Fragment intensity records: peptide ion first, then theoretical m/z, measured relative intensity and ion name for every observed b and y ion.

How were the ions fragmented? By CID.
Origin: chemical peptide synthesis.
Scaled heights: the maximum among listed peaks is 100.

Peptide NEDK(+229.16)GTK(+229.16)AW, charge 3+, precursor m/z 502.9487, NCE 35
m_z=651.87; ab=100; label=b8++
m_z=632.38; ab=91; label=y7++
m_z=616.36; ab=76; label=b7++
m_z=633.39; ab=39; label=y3
m_z=359.12; ab=33; label=b3
m_z=574.86; ab=28; label=y6++
m_z=276.13; ab=21; label=y2
m_z=205.10; ab=20; label=y1
m_z=791.46; ab=20; label=y5
m_z=244.09; ab=16; label=b2
m_z=437.73; ab=12; label=b6++
m_z=387.20; ab=8; label=b5++
m_z=396.23; ab=7; label=y5++
m_z=734.44; ab=6; label=y4
m_z=716.38; ab=5; label=b4
m_z=773.40; ab=4; label=b5
m_z=367.72; ab=2; label=y4++
m_z=696.90; ab=1; label=y8++

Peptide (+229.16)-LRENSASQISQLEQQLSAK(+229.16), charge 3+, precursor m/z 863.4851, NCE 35
m_z=971.51; ab=100; label=b15++
m_z=1028.06; ab=90; label=b16++
m_z=534.34; ab=79; label=y3
m_z=843.45; ab=73; label=b13++
m_z=722.39; ab=53; label=b11++
m_z=647.43; ab=49; label=y4
m_z=778.93; ab=47; label=b12++
m_z=907.48; ab=40; label=b14++
m_z=1071.57; ab=36; label=b17++
m_z=376.28; ab=33; label=y1
m_z=1032.59; ab=31; label=y7
m_z=775.49; ab=30; label=y5
m_z=903.55; ab=23; label=y6
m_z=558.30; ab=22; label=b8++
m_z=447.31; ab=21; label=y2
m_z=1107.09; ab=20; label=b18++
m_z=844.97; ab=17; label=y13++
m_z=614.85; ab=16; label=b9++
m_z=658.36; ab=16; label=b10++
m_z=1145.67; ab=13; label=y8
m_z=829.47; ab=11; label=b5
m_z=1115.60; ab=11; label=b8
m_z=1228.68; ab=10; label=b9
m_z=1360.76; ab=9; label=y10
m_z=628.40; ab=7; label=b3
m_z=900.51; ab=6; label=b6
m_z=1685.90; ab=6; label=b13
m_z=1273.73; ab=5; label=y9
m_z=1443.78; ab=5; label=b11
m_z=343.25; ab=4; label=b1
m_z=499.36; ab=4; label=b2
m_z=981.03; ab=3; label=y16++
m_z=1123.60; ab=3; label=y18++
m_z=371.72; ab=2; label=b4++
m_z=415.24; ab=2; label=b5++
m_z=494.27; ab=2; label=b7++
m_z=516.80; ab=2; label=y7++
m_z=680.89; ab=2; label=y10++
m_z=737.43; ab=2; label=y11++
m_z=742.44; ab=2; label=b4
m_z=987.54; ab=2; label=b7
m_z=1315.72; ab=2; label=b10
m_z=1556.86; ab=2; label=b12
m_z=1473.85; ab=1; label=y11

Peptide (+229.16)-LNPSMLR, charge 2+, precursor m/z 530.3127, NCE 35
m_z=772.42; ab=100; label=b5
m_z=717.37; ab=97; label=y6
m_z=885.51; ab=68; label=b6
m_z=457.30; ab=65; label=b2
m_z=603.33; ab=56; label=y5
m_z=343.25; ab=38; label=b1
m_z=641.38; ab=37; label=b4
m_z=175.12; ab=35; label=y1
m_z=506.28; ab=12; label=y4
m_z=359.19; ab=7; label=y6++
m_z=288.20; ab=6; label=y2
m_z=419.24; ab=4; label=y3
m_z=554.35; ab=3; label=b3
m_z=253.64; ab=1; label=y4++
m_z=302.17; ab=1; label=y5++

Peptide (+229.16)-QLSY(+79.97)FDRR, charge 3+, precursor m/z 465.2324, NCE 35
m_z=166.11; ab=100; label=y2++
m_z=1063.47; ab=34; label=b6
m_z=610.29; ab=27; label=b7++
m_z=297.16; ab=16; label=y4++
m_z=175.12; ab=13; label=y1
m_z=358.23; ab=12; label=b1
m_z=471.31; ab=11; label=b2
m_z=223.63; ab=10; label=y3++
m_z=331.22; ab=6; label=y2
m_z=558.34; ab=6; label=b3
m_z=418.68; ab=4; label=y5++
m_z=801.37; ab=4; label=b4
m_z=446.25; ab=2; label=y3
m_z=518.73; ab=2; label=y7++
m_z=593.32; ab=2; label=y4
m_z=836.35; ab=2; label=y5
m_z=948.44; ab=2; label=b5
m_z=923.38; ab=1; label=y6

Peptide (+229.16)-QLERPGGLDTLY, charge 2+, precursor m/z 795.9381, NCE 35
m_z=598.34; ab=100; label=b9++
m_z=705.40; ab=45; label=b11++
m_z=648.86; ab=22; label=b10++
m_z=600.36; ab=9; label=b3
m_z=756.46; ab=9; label=b4
m_z=991.52; ab=7; label=y9
m_z=1233.65; ab=7; label=y11
m_z=835.42; ab=6; label=y8
m_z=358.23; ab=5; label=b1
m_z=471.31; ab=3; label=b2
m_z=540.82; ab=3; label=b8++
m_z=1120.56; ab=3; label=y10
m_z=1195.66; ab=3; label=b9
m_z=484.28; ab=1; label=b7++
m_z=617.33; ab=1; label=y11++
m_z=1080.64; ab=1; label=b8
m_z=1296.71; ab=1; label=b10

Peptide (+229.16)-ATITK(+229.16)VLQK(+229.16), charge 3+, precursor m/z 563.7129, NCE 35
m_z=487.33; ab=100; label=b5++
m_z=694.97; ab=87; label=y8++
m_z=593.40; ab=76; label=b7++
m_z=536.86; ab=74; label=b6++
m_z=617.42; ab=64; label=y3
m_z=537.38; ab=60; label=y5++
m_z=657.43; ab=58; label=b8++
m_z=504.33; ab=45; label=y2
m_z=587.90; ab=38; label=y6++
m_z=376.28; ab=35; label=y1
m_z=644.44; ab=33; label=y7++
m_z=716.49; ab=26; label=y4
m_z=301.21; ab=17; label=b1
m_z=402.26; ab=15; label=b2
m_z=515.34; ab=14; label=b3
m_z=616.39; ab=12; label=b4
m_z=1174.79; ab=4; label=y6
m_z=1072.71; ab=3; label=b6
m_z=1185.80; ab=3; label=b7
m_z=358.75; ab=2; label=y4++
m_z=973.64; ab=2; label=b5
m_z=1073.74; ab=1; label=y5
m_z=1313.86; ab=1; label=b8

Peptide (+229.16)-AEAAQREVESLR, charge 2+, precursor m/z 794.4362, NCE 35
m_z=1213.64; ab=100; label=b9
m_z=579.81; ab=92; label=y10++
m_z=375.24; ab=60; label=y3
m_z=603.35; ab=45; label=y5
m_z=1413.75; ab=43; label=b11
m_z=707.38; ab=38; label=b11++
m_z=430.25; ab=31; label=b2
m_z=985.53; ab=31; label=b7
m_z=1158.62; ab=24; label=y10
m_z=607.32; ab=19; label=b9++
m_z=650.84; ab=17; label=b10++
m_z=732.39; ab=17; label=y6
m_z=700.38; ab=14; label=b5
m_z=856.48; ab=14; label=b6
m_z=501.29; ab=10; label=b3
m_z=572.32; ab=10; label=b4
m_z=1084.59; ab=9; label=b8
m_z=301.21; ab=7; label=b1
m_z=1300.67; ab=7; label=b10
m_z=428.75; ab=5; label=b6++
m_z=493.27; ab=5; label=b7++
m_z=504.28; ab=5; label=y4
m_z=644.34; ab=5; label=y11++
m_z=888.49; ab=4; label=y7
m_z=1087.59; ab=4; label=y9
m_z=544.30; ab=3; label=y9++
m_z=288.20; ab=2; label=y2
m_z=542.80; ab=2; label=b8++
m_z=1016.55; ab=2; label=y8
m_z=1287.67; ab=2; label=y11
m_z=444.75; ab=1; label=y7++

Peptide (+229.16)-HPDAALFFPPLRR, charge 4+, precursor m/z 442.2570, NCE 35
m_z=467.27; ab=100; label=y12+++
m_z=466.78; ab=98; label=y7++
m_z=367.23; ab=52; label=b1
m_z=594.36; ab=41; label=y10++
m_z=523.32; ab=34; label=y8++
m_z=290.16; ab=24; label=b3++
m_z=558.84; ab=21; label=y9++
m_z=361.20; ab=20; label=b5++
m_z=651.87; ab=18; label=y11++
m_z=319.71; ab=16; label=y5++
m_z=325.68; ab=16; label=b4++
m_z=393.24; ab=12; label=y6++
m_z=417.74; ab=10; label=b6++
m_z=491.27; ab=7; label=b7++
m_z=213.47; ab=5; label=y5+++
m_z=311.52; ab=4; label=y7+++
m_z=541.36; ab=4; label=y4
m_z=721.38; ab=3; label=b5
m_z=175.12; ab=2; label=y1
m_z=396.57; ab=2; label=y10+++
m_z=434.92; ab=2; label=y11+++
m_z=564.81; ab=2; label=b8++
m_z=638.41; ab=2; label=y5
m_z=700.40; ab=2; label=y12++
m_z=232.64; ab=1; label=b2++
m_z=349.22; ab=1; label=y8+++
m_z=464.28; ab=1; label=b2
m_z=650.35; ab=1; label=b4
m_z=834.47; ab=1; label=b6